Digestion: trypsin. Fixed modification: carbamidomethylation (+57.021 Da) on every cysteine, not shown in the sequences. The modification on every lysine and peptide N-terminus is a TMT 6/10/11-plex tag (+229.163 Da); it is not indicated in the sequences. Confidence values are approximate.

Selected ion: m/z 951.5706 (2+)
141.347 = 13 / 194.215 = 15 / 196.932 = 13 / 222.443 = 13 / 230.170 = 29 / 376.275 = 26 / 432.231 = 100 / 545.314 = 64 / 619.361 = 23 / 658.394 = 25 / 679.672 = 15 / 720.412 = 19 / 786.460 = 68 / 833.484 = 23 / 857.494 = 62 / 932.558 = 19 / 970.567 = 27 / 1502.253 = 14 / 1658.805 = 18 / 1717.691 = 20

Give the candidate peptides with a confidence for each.
SDILQALVLTGGEK
ID confidence: 0.99

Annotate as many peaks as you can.
y1 +K at 376.275, y4 +GGE at 619.361, y5 +T at 720.412, y6 +L at 833.484, y7 +V at 932.558, b2 +SD at 432.231, b3 +I at 545.314, b4 +L at 658.394, b5 +Q at 786.460, b6 +A at 857.494, b7 +L at 970.567, intact tag at 230.170

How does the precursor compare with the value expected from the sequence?
Expected m/z 951.5692; deviation +1.4 ppm.

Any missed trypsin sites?
Missed sites: 0.